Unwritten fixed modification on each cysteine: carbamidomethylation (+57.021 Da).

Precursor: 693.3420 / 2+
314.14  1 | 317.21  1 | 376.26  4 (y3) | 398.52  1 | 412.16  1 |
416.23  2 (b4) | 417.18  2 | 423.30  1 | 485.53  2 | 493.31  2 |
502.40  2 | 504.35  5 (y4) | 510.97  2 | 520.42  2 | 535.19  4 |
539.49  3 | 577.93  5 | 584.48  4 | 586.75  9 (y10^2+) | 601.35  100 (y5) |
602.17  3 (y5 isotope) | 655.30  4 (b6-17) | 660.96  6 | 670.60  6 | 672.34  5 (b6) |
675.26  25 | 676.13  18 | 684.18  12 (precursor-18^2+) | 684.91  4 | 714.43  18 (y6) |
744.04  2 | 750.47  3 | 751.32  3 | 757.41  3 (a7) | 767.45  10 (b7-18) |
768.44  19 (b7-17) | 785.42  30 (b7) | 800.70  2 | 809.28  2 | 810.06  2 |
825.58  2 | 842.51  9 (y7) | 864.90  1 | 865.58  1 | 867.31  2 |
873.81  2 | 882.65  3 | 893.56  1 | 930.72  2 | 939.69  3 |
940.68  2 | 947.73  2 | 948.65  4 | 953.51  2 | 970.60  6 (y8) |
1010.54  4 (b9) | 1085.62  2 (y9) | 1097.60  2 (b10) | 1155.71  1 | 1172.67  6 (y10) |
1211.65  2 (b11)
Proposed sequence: VNSDQQLPQSNR (high, 99%)
Calculated monoisotopic mass: 1384.6695 Da
Intensity explained: 65%
Bonds covered: 10 of 11
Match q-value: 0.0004
Protein's organism: Staphylococcus aureus
Neutral mass: 1384.669 Da
Residues whose order the peaks leave open: V1-N2

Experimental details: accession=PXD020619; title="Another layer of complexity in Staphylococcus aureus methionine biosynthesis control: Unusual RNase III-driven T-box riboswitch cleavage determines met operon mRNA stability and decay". The sample originates from Staphylococcus aureus subsp. aureus str. Newman. Sample details: strain: Newman; material: cells; medium: chemically defined medium without methionine; treatment: methionine addition after methionine deprivation; dose: 10 mM methionine. Peptides were produced with trypsin as the protease. Fragment tolerance: 0.5 m/z.